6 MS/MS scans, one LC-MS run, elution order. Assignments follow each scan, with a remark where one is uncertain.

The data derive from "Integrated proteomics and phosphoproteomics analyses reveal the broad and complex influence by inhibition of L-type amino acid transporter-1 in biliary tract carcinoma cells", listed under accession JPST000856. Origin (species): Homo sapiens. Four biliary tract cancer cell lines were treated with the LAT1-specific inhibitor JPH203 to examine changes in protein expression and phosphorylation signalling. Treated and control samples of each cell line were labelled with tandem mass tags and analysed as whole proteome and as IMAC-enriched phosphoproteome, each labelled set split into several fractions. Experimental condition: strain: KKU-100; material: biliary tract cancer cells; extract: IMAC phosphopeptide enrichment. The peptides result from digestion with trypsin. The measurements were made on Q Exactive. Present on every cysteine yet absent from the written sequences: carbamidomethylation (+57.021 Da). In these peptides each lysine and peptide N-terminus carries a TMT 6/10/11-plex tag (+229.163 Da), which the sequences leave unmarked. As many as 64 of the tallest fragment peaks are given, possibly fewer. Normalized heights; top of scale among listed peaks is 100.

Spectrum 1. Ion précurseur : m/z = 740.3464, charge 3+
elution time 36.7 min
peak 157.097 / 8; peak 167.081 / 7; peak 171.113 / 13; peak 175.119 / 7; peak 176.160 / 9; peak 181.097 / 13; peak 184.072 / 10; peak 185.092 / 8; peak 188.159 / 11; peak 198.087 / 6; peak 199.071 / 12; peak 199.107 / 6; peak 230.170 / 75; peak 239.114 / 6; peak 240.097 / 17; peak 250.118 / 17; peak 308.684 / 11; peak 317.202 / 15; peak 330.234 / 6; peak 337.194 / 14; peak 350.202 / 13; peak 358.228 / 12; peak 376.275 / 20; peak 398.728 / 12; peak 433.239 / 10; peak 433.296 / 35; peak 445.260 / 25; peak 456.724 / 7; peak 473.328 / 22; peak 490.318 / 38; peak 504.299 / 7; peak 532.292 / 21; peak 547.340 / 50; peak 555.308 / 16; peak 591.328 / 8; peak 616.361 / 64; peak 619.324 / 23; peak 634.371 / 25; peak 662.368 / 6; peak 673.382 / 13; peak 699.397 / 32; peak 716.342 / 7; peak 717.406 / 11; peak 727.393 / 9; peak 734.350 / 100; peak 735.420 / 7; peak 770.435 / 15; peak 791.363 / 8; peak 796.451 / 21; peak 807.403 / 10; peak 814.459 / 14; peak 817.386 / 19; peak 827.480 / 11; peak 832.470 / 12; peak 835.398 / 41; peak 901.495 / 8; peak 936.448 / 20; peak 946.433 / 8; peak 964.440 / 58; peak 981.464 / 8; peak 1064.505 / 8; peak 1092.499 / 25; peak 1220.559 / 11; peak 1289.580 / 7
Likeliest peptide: SQSSDTEQQS[+79.9663]PTSGGGK 98%
Modifications: phosphorylation on S10; Calculated monoisotopic mass: 2218.0156 Da; Species: Homo sapiens
Assignments:
PT-CO internal: 171.113
PT-H2O internal: 181.097
PT internal: 199.107
tag ion: 230.170
y5-H2O++: 308.684
b1+: 317.202
y1+: 376.275
y2+: 433.296
b2+: 445.260
y3+: 490.318
a3+: 504.299
b3+: 532.292
y4+: 547.340
a4+: 591.328
y5-H2O+: 616.361
b4+: 619.324
y5+: 634.371
b5-H2O+: 716.342
y6-H2O+: 717.406
b5+: 734.350
y6+: 735.420
a6+: 807.403
y7-H2O+: 814.459
b6-H2O+: 817.386
y7+: 832.470
b6+: 835.398
y8-H3PO4+: 901.495
a7+: 936.448
b7-H2O+: 946.433
b7+: 964.440
y8-H2O+: 981.464
a8+: 1064.505
b8+: 1092.499
b9+: 1220.559
b10-H3PO4+: 1289.580

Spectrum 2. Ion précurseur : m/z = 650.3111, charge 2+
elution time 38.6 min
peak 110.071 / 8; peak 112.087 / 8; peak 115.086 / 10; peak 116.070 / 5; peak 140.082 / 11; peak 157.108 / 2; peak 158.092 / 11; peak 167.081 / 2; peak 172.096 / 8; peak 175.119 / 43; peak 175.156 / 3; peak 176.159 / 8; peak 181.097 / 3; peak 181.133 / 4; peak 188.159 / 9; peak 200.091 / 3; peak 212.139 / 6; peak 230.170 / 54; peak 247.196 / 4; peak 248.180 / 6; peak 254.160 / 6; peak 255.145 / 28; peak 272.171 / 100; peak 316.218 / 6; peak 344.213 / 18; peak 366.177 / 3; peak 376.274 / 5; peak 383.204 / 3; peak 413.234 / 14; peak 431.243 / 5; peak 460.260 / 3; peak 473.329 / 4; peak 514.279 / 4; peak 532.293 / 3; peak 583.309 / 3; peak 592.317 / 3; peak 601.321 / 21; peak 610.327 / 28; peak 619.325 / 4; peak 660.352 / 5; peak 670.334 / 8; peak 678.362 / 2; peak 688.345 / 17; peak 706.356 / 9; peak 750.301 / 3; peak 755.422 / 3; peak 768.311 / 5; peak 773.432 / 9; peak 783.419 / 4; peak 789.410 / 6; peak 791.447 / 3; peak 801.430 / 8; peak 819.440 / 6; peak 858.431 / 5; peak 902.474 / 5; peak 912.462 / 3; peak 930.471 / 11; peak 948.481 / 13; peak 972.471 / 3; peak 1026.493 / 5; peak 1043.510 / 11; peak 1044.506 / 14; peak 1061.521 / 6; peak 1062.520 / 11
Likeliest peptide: NSTSS[+79.9663]IEPR 85%; or NSTS[+79.9663]SIEPR 10%; or NS[+79.9663]TSSIEPR 5%
Modifications: phosphorylation on S5; Calculated monoisotopic mass: 1298.6071 Da
Assignments for the first candidate:
imm R-NH3: 112.087
y1-H2O+: 157.108
y1-NH3+: 158.092
y1+: 175.119
tag ion: 230.170
y2-H2O+: 254.160
y2-NH3+: 255.145
y2+: 272.171
a1+: 316.218
b1+: 344.213
y3-H2O+: 383.204
b2-H2O+: 413.234
b2+: 431.243
b3-H2O+: 514.279
b3+: 532.293
parent-H3PO4++: 601.321
b4+: 619.325
b5-H3PO4+: 688.345
b5-H2O+: 768.311
b6-H3PO4+: 801.430
y8-H3PO4+: 858.431
b7-H3PO4+: 930.471

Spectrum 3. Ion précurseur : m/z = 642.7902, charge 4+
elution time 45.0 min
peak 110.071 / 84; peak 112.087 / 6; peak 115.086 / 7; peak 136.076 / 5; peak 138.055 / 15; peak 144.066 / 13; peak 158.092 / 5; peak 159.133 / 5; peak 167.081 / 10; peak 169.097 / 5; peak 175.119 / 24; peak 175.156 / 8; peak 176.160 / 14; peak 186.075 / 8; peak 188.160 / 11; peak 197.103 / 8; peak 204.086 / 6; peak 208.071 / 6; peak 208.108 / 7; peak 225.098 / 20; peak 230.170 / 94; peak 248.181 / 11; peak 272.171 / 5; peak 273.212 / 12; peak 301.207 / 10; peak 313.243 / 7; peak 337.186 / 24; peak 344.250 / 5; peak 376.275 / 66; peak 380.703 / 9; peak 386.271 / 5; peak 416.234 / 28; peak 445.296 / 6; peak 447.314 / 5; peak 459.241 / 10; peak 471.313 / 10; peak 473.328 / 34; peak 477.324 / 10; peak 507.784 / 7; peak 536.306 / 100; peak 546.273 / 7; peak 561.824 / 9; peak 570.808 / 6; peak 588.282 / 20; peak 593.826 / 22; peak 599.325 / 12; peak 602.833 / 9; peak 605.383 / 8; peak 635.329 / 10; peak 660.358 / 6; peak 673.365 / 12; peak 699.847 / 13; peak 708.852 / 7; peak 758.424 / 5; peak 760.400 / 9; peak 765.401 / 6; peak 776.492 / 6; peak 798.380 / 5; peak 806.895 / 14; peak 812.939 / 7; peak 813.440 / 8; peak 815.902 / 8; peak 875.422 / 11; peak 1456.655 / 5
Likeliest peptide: ADGDS[+79.9663]KGS[+79.9663]EEVDSHCK 98%
Modifications: phosphorylation on S5 and phosphorylation on S8; Calculated monoisotopic mass: 2567.1221 Da; Species: Homo sapiens
Assignments:
imm H: 110.071
SH-CO internal: 197.103
SH internal: 225.098
tag ion: 230.170
a1+: 273.212
b1+: 301.207
y3++: 337.186
y1+: 376.275
y4++: 380.703
b2+: 416.234
b6-H3PO4++: 507.784
y2+: 536.306
b4+: 588.282
y3+: 673.365
y4+: 760.400
y5+: 875.422

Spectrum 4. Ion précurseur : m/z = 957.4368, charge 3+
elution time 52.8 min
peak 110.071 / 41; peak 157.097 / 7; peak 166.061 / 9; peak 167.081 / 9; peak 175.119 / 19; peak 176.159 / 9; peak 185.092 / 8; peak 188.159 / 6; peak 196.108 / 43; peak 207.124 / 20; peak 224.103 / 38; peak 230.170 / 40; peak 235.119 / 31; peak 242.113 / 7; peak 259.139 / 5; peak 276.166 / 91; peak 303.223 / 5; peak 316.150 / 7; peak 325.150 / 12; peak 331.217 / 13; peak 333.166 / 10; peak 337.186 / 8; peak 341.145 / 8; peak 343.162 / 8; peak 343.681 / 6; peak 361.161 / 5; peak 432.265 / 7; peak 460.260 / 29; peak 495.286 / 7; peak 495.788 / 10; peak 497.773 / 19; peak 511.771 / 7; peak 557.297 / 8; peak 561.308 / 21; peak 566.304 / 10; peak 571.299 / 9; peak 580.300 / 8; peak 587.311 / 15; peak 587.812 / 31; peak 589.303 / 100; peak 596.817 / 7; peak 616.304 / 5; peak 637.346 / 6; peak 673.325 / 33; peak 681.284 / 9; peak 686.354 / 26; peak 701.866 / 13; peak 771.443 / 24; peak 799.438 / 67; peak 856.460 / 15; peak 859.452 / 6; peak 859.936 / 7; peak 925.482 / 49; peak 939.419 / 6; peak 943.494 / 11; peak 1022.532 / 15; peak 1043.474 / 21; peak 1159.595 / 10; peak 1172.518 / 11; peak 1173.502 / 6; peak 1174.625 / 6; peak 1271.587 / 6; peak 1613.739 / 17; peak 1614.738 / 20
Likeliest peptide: TEEPLGS[+79.9663]PHPSGTVESPGEGPQDTR 99%
Modifications: phosphorylation on S7; Calculated monoisotopic mass: 2869.2970 Da; Species: Homo sapiens
Assignments:
imm H: 110.071
PS-CO internal: 157.097
PS-H2O internal: 167.081
y1+: 175.119
PS internal: 185.092
PH-CO internal: 207.124
PSG-H2O internal: 224.103
tag ion: 230.170
PH internal: 235.119
PSG internal: 242.113
y2-NH3+: 259.139
y2+: 276.166
a1+: 303.223
VES internal: 316.150
b1+: 331.217
PQD internal: 341.145
PSGT internal: 343.162
a2+: 432.265
b2+: 460.260
a3+: 561.308
b9-H3PO4++: 580.300
b3+: 589.303
y5+: 616.304
y6+: 673.325
b4+: 686.354
a5+: 771.443
b5+: 799.438
b6+: 856.460
b7-H3PO4+: 925.482
y9-NH3+: 939.419
b8-H3PO4+: 1022.532
y10+: 1043.474
b9-H3PO4+: 1159.595
y11+: 1172.518
y12+: 1271.587
y16+: 1613.739
y16+ iso1: 1614.738

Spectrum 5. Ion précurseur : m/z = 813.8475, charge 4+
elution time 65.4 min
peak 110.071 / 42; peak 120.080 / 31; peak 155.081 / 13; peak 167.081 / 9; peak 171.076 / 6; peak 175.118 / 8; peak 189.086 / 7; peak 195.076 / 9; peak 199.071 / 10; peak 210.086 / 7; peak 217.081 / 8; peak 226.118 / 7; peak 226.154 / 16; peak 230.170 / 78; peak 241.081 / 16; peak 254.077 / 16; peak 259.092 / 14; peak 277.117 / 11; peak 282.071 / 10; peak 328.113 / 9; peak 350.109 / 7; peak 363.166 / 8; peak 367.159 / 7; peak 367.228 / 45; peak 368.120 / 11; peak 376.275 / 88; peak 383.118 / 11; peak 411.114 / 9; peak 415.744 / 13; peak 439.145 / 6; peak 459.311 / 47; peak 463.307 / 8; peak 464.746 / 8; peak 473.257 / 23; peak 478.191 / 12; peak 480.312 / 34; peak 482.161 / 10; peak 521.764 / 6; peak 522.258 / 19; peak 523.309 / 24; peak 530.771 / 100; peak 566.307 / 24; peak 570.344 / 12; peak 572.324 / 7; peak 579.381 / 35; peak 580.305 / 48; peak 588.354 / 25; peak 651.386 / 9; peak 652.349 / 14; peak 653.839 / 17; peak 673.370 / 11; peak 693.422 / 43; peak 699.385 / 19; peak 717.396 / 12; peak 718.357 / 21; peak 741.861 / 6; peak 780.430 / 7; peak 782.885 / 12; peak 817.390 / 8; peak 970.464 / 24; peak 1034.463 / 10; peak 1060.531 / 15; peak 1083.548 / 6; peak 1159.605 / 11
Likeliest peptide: HIVNHDDVFEES[+79.9663]EELS[+79.9663]SDEEM[+15.9949]K 50%; or HIVNHDDVFEES[+79.9663]EELSS[+79.9663]DEEM[+15.9949]K 35%; or HIVNHDDVFEESEELS[+79.9663]S[+79.9663]DEEM[+15.9949]K 15%
Species: Homo sapiens
Assignments for the first candidate:
imm H: 110.071
imm F: 120.080
tag ion: 230.170
EE-H2O internal: 241.081
EE internal: 259.092
FE internal: 277.117
b1+: 367.228
HDD internal: 368.120
y1+: 376.275
b5++: 415.744
y2-CH4SO+: 459.311
b6-NH3++: 464.746
b6++: 473.257
b2+: 480.312
NHDD internal: 482.161
b7-H2O++: 521.764
b11+++: 522.258
y2+: 523.309
b7++: 530.771
b3+: 579.381
b8++: 580.305
y3-CH4SO+: 588.354
y3+: 652.349
b9++: 653.839
b4+: 693.422
y4-CH4SO+: 717.396
b10++: 718.357
b11++: 782.885
b12-H3PO4++: 817.390
b7+: 1060.531
b8+: 1159.605

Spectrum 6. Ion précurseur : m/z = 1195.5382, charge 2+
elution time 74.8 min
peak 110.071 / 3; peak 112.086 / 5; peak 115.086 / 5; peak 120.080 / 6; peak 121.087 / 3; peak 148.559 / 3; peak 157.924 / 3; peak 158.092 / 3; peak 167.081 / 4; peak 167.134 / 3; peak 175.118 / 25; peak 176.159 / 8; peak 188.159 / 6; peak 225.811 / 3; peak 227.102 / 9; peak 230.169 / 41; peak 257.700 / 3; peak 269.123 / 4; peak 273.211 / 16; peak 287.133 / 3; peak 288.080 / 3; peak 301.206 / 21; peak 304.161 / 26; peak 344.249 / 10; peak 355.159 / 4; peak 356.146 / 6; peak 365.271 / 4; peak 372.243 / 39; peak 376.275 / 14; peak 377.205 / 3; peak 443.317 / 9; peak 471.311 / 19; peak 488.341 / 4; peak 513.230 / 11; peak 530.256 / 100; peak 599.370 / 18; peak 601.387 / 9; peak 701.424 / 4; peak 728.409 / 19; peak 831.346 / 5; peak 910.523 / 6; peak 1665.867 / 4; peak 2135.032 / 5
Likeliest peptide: AAVQELS[+79.9663]SS[+79.9663]ILAGEDPEER 45%; or AAVQELS[+79.9663]S[+79.9663]SILAGEDPEER 40%; or AAVQELSS[+79.9663]S[+79.9663]ILAGEDPEER 10%
Species: Homo sapiens
Assignments for the first candidate:
imm R-NH3: 112.086
y1-NH3+: 158.092
y1+: 175.118
PE internal: 227.102
tag ion: 230.169
a1+: 273.211
y2-NH3+: 287.133
b1+: 301.206
y2+: 304.161
a2+: 344.249
PEE internal: 356.146
b2+: 372.243
a3+: 443.317
b3+: 471.311
y4-NH3+: 513.230
y4+: 530.256
b4+: 599.370
b5+: 728.409
y7+: 831.346
b7-H3PO4+: 910.523